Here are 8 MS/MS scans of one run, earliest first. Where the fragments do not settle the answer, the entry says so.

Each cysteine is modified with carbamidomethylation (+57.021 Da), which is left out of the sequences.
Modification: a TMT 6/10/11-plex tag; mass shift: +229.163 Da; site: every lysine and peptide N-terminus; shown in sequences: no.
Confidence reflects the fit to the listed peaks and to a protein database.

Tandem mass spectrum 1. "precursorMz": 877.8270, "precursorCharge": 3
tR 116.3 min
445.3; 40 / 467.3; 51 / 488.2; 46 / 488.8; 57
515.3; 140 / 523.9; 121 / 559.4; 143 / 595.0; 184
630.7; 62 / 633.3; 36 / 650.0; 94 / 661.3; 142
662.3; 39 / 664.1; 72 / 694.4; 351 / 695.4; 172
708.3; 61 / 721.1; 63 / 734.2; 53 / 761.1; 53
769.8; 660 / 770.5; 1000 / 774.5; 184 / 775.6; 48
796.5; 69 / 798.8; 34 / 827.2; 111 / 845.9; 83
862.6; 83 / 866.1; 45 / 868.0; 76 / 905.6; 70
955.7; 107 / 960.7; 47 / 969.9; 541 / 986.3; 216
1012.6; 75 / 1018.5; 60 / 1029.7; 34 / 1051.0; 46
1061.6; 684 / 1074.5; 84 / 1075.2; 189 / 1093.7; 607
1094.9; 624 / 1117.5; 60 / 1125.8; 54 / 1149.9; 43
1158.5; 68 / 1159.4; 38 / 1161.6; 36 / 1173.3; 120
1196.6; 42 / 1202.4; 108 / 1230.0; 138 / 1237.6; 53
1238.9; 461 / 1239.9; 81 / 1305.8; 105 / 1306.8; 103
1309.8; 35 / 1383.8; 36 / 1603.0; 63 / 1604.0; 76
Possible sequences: {"SQSELVRPSLPDGGVGEPLPVLR": "secure"}
Error: -0.1 ppm | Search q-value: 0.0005
Fragment matches: 769.8 b12++; 1093.7 y11; 969.9 b17++; 694.4 y6; 986.3 y19++; 774.5 b5; 695.4 y6 M+1; 661.3 b4; 515.3 b3-NH3 or b7++; 827.2 b14++; 1305.8 y13; 1306.8 y13 M+1; 1074.5 b19++; 862.6 y8-H2O; 1604.0 y16 M+1; 1012.6 b7-NH3; 664.1 b10++; 1603.0 y16; 761.1 b12-H2O++; 467.3 y4-NH3; 775.6 b5 M+1; 960.7 b17-H2O++; 1196.6 b9-NH3; 445.3 b2; 662.3 b4 M+1; 633.3 a4; 1309.8 b10-NH3; 1029.7 b7; 798.8 b13++

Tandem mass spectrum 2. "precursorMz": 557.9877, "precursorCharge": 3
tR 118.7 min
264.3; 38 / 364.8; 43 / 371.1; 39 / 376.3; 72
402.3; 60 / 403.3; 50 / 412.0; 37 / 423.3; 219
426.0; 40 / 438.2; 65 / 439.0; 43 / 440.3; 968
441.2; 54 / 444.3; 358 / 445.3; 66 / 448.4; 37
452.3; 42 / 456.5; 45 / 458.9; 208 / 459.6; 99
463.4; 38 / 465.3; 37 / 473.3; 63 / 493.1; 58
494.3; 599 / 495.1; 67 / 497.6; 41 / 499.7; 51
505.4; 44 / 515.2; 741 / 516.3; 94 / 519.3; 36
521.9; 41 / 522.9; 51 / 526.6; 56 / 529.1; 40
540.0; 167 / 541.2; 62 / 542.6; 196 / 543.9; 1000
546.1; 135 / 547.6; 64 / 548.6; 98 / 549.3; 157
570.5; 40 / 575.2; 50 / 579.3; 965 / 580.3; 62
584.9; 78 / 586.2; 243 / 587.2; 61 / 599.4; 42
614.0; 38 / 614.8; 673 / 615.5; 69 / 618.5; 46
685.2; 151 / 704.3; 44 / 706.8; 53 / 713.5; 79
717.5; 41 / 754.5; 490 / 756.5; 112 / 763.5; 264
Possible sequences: {"TAASSVVAAVAAPTVQ": "probable"}
Error: +0.4 ppm | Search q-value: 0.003
Fragment matches: 543.9 b10++; 579.3 b11++; 515.2 y5; 614.8 b12++; 494.3 b9++; 754.5 b15-H2O++; 444.3 y4; 763.5 b15++; 586.2 y6; 423.3 b7++; 458.9 b8++; 685.2 y7; 756.5 y8; 516.3 y5 M+1; 473.3 b3; 587.2 y6 M+1; 402.3 b2

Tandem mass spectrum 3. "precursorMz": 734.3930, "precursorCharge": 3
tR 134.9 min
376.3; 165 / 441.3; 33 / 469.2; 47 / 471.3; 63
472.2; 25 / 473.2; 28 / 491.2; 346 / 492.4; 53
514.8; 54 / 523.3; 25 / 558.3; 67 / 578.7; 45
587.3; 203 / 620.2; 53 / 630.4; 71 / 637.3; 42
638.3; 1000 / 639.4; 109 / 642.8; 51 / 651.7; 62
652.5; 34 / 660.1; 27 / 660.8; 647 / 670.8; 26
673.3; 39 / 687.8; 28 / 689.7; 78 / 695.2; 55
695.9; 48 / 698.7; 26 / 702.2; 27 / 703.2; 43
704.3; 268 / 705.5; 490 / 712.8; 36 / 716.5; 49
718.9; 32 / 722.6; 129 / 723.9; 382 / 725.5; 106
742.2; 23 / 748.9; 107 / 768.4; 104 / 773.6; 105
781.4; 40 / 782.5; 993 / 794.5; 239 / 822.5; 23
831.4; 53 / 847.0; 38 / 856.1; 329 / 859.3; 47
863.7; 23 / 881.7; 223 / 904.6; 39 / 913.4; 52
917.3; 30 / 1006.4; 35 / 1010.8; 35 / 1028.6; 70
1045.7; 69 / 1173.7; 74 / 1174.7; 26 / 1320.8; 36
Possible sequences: {"QLSFPDQQFSGVFDK": "secure"}
Error: +0.1 ppm | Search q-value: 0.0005
Fragment matches: 638.3 y3; 782.5 b12++; 660.8 b9++; 705.5 b4; 723.9 b11-H2O++; 491.2 y2; 856.1 b13++; 704.3 b10++; 794.5 y5; 881.7 y6; 587.3 b8++; 376.3 y1; 639.4 y3 M+1; 748.9 y11++; 773.6 b12-H2O++; 1173.7 b8; 1045.7 b7; 558.3 b3; 471.3 b2; 492.4 y2 M+1; 642.8 y9++; 1320.8 b9; 1174.7 b8 M+1; 472.2 b2 M+1; 523.3 b7++; 822.5 y12++

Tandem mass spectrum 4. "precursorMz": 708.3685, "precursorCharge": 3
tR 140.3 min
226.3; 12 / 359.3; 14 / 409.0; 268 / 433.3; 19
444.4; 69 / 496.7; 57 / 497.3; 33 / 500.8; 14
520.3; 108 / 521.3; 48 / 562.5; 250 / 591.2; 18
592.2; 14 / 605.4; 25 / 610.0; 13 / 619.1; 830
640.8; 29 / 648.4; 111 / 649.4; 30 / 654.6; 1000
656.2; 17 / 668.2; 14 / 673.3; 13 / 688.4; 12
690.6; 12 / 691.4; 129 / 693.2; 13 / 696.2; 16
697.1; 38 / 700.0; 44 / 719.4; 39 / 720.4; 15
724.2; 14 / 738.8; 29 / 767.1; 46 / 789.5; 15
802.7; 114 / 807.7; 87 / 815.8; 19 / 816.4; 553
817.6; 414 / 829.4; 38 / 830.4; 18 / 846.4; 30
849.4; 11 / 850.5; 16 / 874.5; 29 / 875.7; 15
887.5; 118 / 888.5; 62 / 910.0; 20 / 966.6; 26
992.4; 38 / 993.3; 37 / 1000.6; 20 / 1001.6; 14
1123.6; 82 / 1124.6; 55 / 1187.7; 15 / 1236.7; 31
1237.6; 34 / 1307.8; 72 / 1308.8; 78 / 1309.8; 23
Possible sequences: {"LPMQ[+0.9840]EYMIAPAGAPTFR": "probable"}
Error: +2.0 ppm | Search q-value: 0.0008
Fragment matches: 654.6 b9++; 619.1 b8++; 816.4 y8; 409.0 y8++; 562.5 b7++; 887.5 y9; 802.7 b13++; 648.4 y6; 520.3 y4; 1123.6 b7; 1307.8 b9; 444.4 y9++; 888.5 y9 M+1; 1124.6 b7 M+1; 521.3 y4 M+1; 767.1 b12++; 719.4 y7; 829.4 b5; 992.4 b6; 1236.7 b8; 649.4 y6 M+1; 1000.6 y10; 830.4 b5 M+1; 720.4 y7 M+1; 1001.6 y10 M+1

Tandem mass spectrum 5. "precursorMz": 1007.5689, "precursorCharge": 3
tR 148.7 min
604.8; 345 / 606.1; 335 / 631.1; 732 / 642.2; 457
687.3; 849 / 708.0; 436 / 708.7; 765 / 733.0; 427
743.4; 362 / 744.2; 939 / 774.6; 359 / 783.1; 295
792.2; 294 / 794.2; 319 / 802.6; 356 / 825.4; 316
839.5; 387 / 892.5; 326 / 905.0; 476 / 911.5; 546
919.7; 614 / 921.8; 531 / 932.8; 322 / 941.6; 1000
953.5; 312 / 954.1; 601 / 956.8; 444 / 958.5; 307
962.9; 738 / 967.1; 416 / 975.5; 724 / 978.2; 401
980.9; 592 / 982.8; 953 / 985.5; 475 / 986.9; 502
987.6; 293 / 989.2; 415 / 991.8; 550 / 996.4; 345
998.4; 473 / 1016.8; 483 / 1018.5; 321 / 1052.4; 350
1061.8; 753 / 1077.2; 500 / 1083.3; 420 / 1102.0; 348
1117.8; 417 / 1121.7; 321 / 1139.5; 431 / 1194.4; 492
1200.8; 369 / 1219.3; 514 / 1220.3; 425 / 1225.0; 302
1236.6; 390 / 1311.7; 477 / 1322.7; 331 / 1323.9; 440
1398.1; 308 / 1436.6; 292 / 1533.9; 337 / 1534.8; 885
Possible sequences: {"LDAILSHPALLLPPDSYAEGGGGAVK picked at isotope +1": "uncertain"}
Fragment matches: 744.2 b12++; 774.6 y7; 1533.9 y14; 1322.7 b25++; 792.2 b13++; 1436.6 y13

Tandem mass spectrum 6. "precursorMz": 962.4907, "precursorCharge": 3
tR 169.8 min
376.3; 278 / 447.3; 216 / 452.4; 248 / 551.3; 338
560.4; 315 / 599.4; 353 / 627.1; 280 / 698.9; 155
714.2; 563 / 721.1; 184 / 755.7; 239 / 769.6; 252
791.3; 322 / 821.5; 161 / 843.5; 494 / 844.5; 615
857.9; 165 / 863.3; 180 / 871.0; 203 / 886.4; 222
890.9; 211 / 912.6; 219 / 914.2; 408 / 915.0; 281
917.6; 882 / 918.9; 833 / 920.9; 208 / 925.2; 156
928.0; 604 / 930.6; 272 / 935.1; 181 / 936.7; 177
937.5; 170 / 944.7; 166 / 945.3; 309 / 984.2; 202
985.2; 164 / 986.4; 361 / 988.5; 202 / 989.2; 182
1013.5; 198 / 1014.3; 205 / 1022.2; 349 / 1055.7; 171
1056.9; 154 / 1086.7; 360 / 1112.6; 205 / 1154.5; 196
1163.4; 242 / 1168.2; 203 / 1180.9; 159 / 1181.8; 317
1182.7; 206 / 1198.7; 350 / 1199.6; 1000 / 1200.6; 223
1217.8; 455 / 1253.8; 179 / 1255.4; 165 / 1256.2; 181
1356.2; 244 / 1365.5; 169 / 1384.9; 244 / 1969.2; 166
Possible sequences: {"GAPDATDVVVVMGSASSVVAEYVNYR": "secure"}
Error: +0.8 ppm | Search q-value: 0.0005
Fragment matches: 1199.6 y10; 928.0 b18-H2O++; 714.2 y5; 843.5 y6; 1217.8 b23++; 914.2 y7; 986.4 b19++; 1086.7 b21++; 1022.2 b20++; 551.3 y4; 452.4 y3; 1356.2 b25++; 1384.9 b12; 1200.6 y10 M+1; 1112.6 y9; 1168.2 b22++; 1013.5 y8; 1154.5 b10; 1253.8 b11; 1055.7 b9

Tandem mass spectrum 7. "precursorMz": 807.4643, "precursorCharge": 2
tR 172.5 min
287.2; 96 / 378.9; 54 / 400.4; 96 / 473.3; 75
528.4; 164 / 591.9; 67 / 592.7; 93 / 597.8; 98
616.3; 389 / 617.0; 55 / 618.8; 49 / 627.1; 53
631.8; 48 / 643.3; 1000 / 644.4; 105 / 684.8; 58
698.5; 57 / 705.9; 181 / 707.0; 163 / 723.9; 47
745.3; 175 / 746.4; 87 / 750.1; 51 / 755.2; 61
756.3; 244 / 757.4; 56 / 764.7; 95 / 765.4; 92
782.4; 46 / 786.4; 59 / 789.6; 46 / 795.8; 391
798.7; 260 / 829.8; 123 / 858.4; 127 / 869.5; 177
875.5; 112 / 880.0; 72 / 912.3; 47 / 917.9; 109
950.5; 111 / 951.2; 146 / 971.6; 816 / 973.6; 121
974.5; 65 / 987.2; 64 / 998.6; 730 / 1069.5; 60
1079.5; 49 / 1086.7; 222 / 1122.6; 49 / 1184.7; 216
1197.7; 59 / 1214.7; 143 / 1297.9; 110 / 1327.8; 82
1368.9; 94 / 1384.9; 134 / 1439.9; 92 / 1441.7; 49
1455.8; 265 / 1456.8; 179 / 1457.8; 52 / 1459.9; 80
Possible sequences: {"GIQDILEWIAAR": "secure"}
Error: +0.0 ppm | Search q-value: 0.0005
Fragment matches: 643.3 b4; 971.6 y8; 998.6 b7; 616.3 y5; 798.7 prec-H2O++; 756.3 b5; 1086.7 y9; 1184.7 b8; 869.5 b6; 745.3 y6; 528.4 b3; 1214.7 y10; 858.4 y7; 1297.9 b9; 644.4 b4 M+1; 400.4 b2; 287.2 b1; 1368.9 b10; 1439.9 b11; 746.4 y6 M+1; 1327.8 y11; 1069.5 y9-NH3; 1197.7 y10-NH3; 757.4 b5 M+1

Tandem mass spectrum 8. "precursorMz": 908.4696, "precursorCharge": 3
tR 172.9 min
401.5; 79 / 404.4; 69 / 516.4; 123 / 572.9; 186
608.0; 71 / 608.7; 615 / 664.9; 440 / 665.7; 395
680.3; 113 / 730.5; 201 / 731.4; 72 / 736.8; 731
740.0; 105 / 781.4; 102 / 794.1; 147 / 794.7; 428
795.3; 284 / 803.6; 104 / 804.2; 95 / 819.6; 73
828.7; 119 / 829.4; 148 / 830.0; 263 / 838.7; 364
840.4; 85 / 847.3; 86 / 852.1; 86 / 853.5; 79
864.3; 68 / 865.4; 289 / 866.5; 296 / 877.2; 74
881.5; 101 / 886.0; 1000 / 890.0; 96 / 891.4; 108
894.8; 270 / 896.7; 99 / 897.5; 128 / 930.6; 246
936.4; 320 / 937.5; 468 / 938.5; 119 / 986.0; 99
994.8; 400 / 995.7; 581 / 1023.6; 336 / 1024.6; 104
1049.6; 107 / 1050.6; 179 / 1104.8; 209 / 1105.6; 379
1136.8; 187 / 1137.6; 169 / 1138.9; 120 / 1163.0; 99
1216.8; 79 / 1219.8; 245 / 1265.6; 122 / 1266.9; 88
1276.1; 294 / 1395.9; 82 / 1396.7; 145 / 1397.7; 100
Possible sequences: {"VTHN[+0.9840]GIEYAIMQSLAEGYDILR": "probable"}
Error: +1.1 ppm | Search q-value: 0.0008
Fragment matches: 608.7 b9++; 664.9 b10++; 794.7 b12++; 994.8 b16++; 936.4 y8 or y16++; 865.4 y7; 894.8 b14++; 1104.8 b18++; 730.5 b11++; 1136.8 y10; 572.9 b8++; 1137.6 y10 M+1; 516.4 y4; 1049.6 y9; 1395.9 y12; 401.5 y3

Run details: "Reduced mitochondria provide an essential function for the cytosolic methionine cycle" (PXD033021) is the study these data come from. Source species: Paratrimastix pyriformis. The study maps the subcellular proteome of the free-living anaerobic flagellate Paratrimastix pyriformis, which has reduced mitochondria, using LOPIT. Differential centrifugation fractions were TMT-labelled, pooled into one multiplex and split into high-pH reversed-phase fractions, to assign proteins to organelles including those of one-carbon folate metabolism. The sample: material: cells; tmt channels: differential centrifugation subcellular fractions (LOPIT). Enzyme used for proteolysis: trypsin. MS2 spectra: CID, acquired on Orbitrap Fusion. MS2 resolution: low (0.5 m/z tolerance).